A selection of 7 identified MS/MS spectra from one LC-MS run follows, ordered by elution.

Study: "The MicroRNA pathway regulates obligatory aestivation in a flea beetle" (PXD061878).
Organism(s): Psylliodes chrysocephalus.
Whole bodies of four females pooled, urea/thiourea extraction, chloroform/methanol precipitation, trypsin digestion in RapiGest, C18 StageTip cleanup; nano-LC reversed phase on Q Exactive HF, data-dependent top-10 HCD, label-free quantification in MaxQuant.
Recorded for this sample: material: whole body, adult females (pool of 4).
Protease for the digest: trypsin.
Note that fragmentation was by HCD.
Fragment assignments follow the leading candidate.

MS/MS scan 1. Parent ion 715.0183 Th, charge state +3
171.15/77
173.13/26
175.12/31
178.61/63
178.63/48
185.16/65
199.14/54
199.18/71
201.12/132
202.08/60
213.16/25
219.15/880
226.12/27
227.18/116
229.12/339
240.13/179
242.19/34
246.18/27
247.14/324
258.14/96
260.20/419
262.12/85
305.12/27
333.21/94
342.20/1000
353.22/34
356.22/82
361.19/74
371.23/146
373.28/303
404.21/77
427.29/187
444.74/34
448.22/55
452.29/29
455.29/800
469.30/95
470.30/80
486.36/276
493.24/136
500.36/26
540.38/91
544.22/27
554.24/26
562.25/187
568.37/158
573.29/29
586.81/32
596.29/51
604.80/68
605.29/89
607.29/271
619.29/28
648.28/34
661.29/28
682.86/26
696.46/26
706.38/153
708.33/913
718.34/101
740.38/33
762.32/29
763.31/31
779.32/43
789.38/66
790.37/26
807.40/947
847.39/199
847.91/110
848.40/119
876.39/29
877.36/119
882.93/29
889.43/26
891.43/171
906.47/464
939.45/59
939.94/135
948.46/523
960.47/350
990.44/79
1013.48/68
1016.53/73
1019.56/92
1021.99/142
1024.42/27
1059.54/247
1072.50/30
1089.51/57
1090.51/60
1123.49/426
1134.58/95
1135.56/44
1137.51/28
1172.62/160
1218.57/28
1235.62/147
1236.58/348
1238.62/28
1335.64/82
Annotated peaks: 246.18 y2 | 333.21 y3 | 493.24 y4 | 607.29 y5 | 708.33 y6 | 807.40 y7 | 404.21 y7^2 | 906.47 y8 | 1019.56 y9 | 1134.58 y10 | 1235.62 y11 | 847.91 y15^2 | 891.43 y16^2 | 948.46 y17^2 | 1021.99 y18^2 | 247.14 b2 | 361.19 b3 | 448.22 b4 | 779.32 b7 | 1123.49 b10 | 562.25 b10^2 | 1236.58 b11 | 1335.64 b12 | 790.37 y7-NH3 | 444.74 y8-H2O^2 | 939.45 y17-H2O^2 | 1013.48 y18-NH3^2 | 1218.57 b11-H2O | 219.15 a2 | 171.15 VV-CO internal | 173.13 VT-CO internal | 185.16 IV-CO internal | 199.14 VV internal | 201.12 VT internal | 202.08 NS internal | 213.16 IV internal | 229.12 DI internal | 262.12 FN internal | 939.94 y17-H2O^2 iso1
Top candidate: VFNSSEDKTDIVVTNC[+57.0215]SVK at M+1 - 99%
Modifications: carbamidomethylation on C16
Elemental formula: C90H148N24O34S
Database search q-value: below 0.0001
Protein: Uncharacterized protein (PSYICH_LOCUS10360, A0A9P0CXU6)
Residues: 327-345
Precursor neutral mass: 2142.033 Da (M+1 peak)

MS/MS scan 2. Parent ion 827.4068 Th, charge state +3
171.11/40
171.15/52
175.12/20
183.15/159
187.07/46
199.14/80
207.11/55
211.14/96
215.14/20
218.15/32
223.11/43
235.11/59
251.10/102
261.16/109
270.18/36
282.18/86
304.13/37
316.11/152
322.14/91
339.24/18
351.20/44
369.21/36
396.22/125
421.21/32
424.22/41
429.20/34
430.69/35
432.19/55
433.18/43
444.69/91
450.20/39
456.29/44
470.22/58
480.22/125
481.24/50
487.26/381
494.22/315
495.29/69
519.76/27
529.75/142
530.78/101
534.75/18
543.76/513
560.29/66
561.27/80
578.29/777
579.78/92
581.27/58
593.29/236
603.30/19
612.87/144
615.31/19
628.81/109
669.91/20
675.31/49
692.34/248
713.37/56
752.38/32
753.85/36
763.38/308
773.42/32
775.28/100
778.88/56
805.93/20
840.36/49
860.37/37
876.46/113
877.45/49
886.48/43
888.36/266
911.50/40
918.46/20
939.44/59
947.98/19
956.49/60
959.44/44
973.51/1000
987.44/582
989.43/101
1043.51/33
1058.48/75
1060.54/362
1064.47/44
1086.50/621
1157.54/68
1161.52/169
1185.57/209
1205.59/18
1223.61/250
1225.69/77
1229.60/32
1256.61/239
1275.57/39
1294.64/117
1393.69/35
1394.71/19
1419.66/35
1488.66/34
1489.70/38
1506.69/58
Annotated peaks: 261.16 y2 | 424.22 y3 | 481.24 y4 | 578.29 y5 | 692.34 y6 | 763.38 y7 | 876.46 y8 | 973.51 y9 | 487.26 y9^2 | 1060.54 y10 | 530.78 y10^2 | 1223.61 y11 | 1294.64 y12 | 775.28 b6 | 888.36 b7 | 444.69 b7^2 | 987.44 b8 | 494.22 b8^2 | 1086.50 b9 | 543.76 b9^2 | 1185.57 b10 | 593.29 b10^2 | 1256.61 b11 | 628.81 b11^2 | 1419.66 b12 | 1506.69 b13 | 753.85 b13^2 | 561.27 y5-NH3 | 675.31 y6-NH3 | 956.49 y9-NH3 | 1043.51 y10-NH3 | 1205.59 y11-H2O | 603.30 y11-H2O^2 | 534.75 b9-H2O^2 | 860.37 a7 | 959.44 a8 | 171.11 VA internal | 171.15 VV-CO internal | 183.15 PI-CO internal | 199.14 VV internal | 207.11 AY-CO internal | 211.14 PI internal | 223.11 YS-CO internal | 235.11 AY internal | 251.10 YS internal | 270.18 VVA internal | 282.18 PIA internal | 304.13 AYS-H2O internal | 322.14 AYS internal | 369.21 SPIA internal | 396.22 PIAN internal | 421.21 VAYS internal | 432.19 NPGY internal
Top candidate: FC[+57.0215]QSHDIVVVAYSPIANPGYNK at M+1 - 99%
Modifications: carbamidomethylation on C2
Elemental formula: C112H167N29O33S
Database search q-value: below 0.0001
Protein: NADP-dependent oxidoreductase domain-containing protein (PSYICH_LOCUS2771, A0A9P0CIH6)
Residues: 95-116
Precursor neutral mass: 2479.199 Da (M+1 peak)

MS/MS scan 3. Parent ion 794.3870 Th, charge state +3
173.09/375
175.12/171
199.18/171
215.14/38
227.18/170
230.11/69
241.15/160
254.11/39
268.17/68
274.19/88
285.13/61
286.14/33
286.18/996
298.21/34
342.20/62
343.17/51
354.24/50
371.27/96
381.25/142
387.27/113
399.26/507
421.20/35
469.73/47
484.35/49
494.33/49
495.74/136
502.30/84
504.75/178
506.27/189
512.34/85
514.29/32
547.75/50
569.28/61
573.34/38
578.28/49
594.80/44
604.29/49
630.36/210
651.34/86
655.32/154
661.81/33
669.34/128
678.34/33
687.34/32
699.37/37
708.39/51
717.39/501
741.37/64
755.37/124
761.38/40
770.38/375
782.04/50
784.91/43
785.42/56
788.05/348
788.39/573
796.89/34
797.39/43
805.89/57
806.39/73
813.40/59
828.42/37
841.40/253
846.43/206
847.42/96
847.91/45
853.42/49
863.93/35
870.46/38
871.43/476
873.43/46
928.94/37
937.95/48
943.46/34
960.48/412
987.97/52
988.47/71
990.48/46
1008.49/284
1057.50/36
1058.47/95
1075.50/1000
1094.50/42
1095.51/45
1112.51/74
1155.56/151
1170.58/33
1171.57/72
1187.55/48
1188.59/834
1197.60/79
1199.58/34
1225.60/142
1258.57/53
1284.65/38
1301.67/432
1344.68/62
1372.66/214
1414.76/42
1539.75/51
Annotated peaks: 175.12 y1 | 506.27 y4 | 669.34 y5 | 770.38 y6 | 871.43 y7 | 1008.49 y8 | 504.75 y8^2 | 1155.56 y9 | 578.28 y9^2 | 678.34 y11^2 | 1539.75 y13 | 343.17 b3 | 655.32 b6 | 841.40 b7 | 421.20 b7^2 | 469.73 b8^2 | 1112.51 b10 | 1225.60 b11 | 1372.66 b12 | 755.37 b13^2 | 805.89 b14^2 | 937.95 b16^2 | 853.42 y7-H2O | 990.48 y8-H2O | 495.74 y8-H2O^2 | 569.28 y9-H2O^2 | 761.38 y13-H2O^2 | 1075.50 y18-NH3^2 | 1094.50 b10-H2O | 547.75 b10-H2O^2 | 604.29 b11-H2O^2 | 796.89 b14-H2O^2 | 928.94 b16-H2O^2 | 813.40 a7 | 1197.60 a11 | 1344.68 a12 | 788.05 prec-H2O^3 | 788.39 prec-NH3^3 | 285.13 FH internal | 797.39 b14-H2O^2 iso1 | 806.39 b14^2 iso1 | 1095.51 b10-H2O iso1
Top candidate: GREPSQWPSSIFHTTYPFSR at M+1 - 99%
Modifications: none
Elemental formula: C109H154N30O31
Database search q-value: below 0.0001
Protein: Myofilin (PSYICH_LOCUS15409, A0A9P0D7X3)
Residues: 138-157
Precursor neutral mass: 2380.139 Da (M+1 peak)

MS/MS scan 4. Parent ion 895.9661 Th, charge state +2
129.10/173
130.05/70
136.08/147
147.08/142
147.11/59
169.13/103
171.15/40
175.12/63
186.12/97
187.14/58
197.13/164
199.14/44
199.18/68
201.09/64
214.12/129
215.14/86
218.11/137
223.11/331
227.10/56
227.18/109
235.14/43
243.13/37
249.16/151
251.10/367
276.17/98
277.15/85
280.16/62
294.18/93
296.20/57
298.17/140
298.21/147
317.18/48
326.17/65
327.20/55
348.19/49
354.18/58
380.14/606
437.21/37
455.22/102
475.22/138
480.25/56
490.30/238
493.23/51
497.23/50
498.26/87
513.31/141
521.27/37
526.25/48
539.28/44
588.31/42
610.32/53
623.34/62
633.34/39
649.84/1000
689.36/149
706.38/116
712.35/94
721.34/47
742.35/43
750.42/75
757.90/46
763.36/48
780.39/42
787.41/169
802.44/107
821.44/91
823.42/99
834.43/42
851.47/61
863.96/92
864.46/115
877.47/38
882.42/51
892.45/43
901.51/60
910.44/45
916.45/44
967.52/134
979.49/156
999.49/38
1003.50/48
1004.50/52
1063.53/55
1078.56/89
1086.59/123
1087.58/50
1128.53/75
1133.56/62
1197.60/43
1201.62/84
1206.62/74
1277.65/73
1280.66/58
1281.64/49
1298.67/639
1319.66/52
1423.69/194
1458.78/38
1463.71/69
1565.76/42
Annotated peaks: 175.12 y1 | 276.17 y2 | 892.45 y8 | 979.49 y9 | 1078.56 y10 | 1206.62 y11 | 1277.65 y12 | 1463.71 y14 | 214.12 b2 | 327.20 b3 | 780.39 y15-NH3^2 | 186.12 a2
Top candidate: NVLGEAQVSASMVVETR at M+1 - 85%
Modifications: none
Elemental formula: C74H128N22O27S
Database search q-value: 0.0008
Protein: Titin (PSYICH_LOCUS13344, A0A9P0D1M7)
Residues: 1082-1098
Precursor neutral mass: 1789.918 Da (M+1 peak)

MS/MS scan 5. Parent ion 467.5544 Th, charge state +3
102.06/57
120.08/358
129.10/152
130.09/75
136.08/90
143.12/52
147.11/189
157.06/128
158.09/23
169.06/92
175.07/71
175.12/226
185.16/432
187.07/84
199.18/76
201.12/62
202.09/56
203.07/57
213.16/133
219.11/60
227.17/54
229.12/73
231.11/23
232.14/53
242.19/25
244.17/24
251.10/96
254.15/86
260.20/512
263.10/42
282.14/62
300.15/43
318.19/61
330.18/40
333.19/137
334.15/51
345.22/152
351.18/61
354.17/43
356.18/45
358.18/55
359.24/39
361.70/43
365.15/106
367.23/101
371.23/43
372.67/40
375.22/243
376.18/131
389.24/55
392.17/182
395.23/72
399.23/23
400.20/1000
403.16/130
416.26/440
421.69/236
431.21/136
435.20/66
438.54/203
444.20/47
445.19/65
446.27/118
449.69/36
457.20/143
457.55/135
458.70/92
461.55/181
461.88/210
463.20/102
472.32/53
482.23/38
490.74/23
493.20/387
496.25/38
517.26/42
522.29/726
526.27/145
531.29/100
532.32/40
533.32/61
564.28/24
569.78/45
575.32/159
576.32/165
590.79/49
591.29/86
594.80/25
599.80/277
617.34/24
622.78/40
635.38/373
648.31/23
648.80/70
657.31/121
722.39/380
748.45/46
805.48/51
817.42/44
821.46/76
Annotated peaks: 175.12 y1 | 345.22 y3 | 416.26 y4 | 490.74 y9^2 | 526.27 y10^2 | 351.18 y10^3 | 599.80 y11^2 | 400.20 y11^3 | 657.31 y12^2 | 438.54 y12^3 | 203.07 b2 | 158.09 y1-NH3 | 399.23 y4-NH3 | 482.23 y9-NH3^2 | 517.26 y10-H2O^2 | 590.79 y11-H2O^2 | 591.29 y11-NH3^2 | 648.31 y12-H2O^2 | 648.80 y12-NH3^2 | 403.16 b4-H2O | 175.07 a2 | 461.55 prec-H2O^3 | 461.88 prec-NH3^3 | 120.08 imm(F)
Top candidate: SDFAQAVIDAGIR with a calcium ion in place of two protons (+37.947 Da); the site is not settled - 90%
Protein: Pyruvate carboxylase (PSYICH_LOCUS11609, A0A9P0CYZ9)
Residues: 119-131
Precursor neutral mass: 1399.641 Da

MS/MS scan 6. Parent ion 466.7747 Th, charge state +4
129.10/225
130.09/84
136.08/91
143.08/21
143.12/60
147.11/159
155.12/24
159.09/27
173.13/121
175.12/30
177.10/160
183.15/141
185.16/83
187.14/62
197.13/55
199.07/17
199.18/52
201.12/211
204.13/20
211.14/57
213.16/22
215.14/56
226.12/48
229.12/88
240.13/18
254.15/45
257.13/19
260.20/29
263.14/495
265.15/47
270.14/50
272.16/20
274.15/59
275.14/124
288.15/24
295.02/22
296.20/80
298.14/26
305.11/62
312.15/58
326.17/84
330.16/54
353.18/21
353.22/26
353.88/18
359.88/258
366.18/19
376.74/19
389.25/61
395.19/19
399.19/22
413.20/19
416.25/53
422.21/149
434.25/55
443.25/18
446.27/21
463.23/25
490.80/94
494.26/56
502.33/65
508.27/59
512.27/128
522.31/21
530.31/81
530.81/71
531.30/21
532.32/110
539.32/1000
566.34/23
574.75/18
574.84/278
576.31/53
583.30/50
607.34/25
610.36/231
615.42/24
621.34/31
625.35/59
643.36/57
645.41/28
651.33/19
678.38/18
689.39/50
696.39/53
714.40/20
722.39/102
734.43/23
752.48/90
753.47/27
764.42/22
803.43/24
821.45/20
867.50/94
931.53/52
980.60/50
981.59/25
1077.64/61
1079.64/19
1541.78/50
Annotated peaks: 147.11 y1 | 389.25 y3 | 502.33 y4 | 615.42 y5 | 752.48 y6 | 376.74 y6^2 | 867.50 y7 | 434.25 y7^2 | 980.60 y8 | 490.80 y8^2 | 1077.64 y9 | 539.32 y9^2 | 359.88 y9^3 | 574.84 y10^2 | 610.36 y11^2 | 215.14 b2 | 443.25 b4 | 643.36 b6 | 714.40 b7 | 129.10 y1-H2O | 130.09 y1-NH3 | 530.81 y9-NH3^2 | 566.34 y10-NH3^2 | 197.13 b2-H2O | 296.20 b3-H2O | 512.27 b5-H2O | 625.35 b6-H2O | 696.39 b7-H2O | 187.14 a2 | 143.08 AA internal | 173.13 TV-CO internal | 183.15 PL-CO internal | 201.12 TV internal | 211.14 PL internal | 229.12 VE internal | 240.13 AAP internal | 254.15 SLA-H2O internal | 272.16 SLA internal | 312.15 TVE-H2O internal | 326.17 PLD internal | 330.16 TVE internal | 353.22 LAAP internal | 366.18 LDH internal | 463.23 PLDH internal | 576.31 PLDHL internal | 689.39 PLDHLL internal
Top candidate: LTVESLAAPLDHLLNKK at M+2 - 99%
Modifications: none
Elemental formula: C84H144N22O25
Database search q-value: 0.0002
Protein: KASH domain-containing protein (PSYICH_LOCUS12718, A0A9P0D983)
Residues: 3439-3455
Precursor neutral mass: 1863.070 Da (M+2 peak)

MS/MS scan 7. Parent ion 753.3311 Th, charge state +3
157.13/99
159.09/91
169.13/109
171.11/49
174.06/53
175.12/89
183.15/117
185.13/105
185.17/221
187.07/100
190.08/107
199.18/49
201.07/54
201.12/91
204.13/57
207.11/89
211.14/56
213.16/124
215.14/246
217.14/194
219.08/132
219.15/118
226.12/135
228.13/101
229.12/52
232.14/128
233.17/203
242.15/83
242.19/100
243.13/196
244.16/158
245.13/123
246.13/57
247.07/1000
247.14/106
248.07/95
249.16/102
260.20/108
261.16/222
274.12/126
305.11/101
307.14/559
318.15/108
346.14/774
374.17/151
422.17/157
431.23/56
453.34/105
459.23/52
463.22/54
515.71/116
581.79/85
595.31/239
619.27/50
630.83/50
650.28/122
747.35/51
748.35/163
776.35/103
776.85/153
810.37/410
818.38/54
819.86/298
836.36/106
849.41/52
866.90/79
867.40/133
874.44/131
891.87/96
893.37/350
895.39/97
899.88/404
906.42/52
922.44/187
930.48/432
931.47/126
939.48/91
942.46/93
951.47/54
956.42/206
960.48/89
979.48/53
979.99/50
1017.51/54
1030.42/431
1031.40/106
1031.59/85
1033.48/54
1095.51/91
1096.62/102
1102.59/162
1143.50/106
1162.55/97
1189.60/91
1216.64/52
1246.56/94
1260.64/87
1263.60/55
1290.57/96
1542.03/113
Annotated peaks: 307.14 y2 | 422.17 y3 | 650.28 y5 | 893.37 y8 | 1030.42 y9 | 515.71 y9^2 | 1143.50 y10 | 1290.57 y11 | 776.35 y14^2 | 819.86 y15^2 | 899.88 y16^2 | 956.42 y17^2 | 247.07 b2 | 346.14 b3 | 459.23 b4 | 619.27 b5 | 219.08 a2 | 318.15 a3 | 431.23 a4 | 776.85 y14^2 iso1
Top candidate: MDVLC[+57.0215]SGGFFIHGADIDDC[+57.0215]K at M+1 - 99%
Modifications: carbamidomethylation on C5 and carbamidomethylation on C19
Elemental formula: C96H145N25O32S3
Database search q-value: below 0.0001
Protein: Motile sperm domain-containing protein 2 (PSYICH_LOCUS6164, A0A9P0CT26)
Residues: 91-110
Precursor neutral mass: 2256.971 Da (M+1 peak)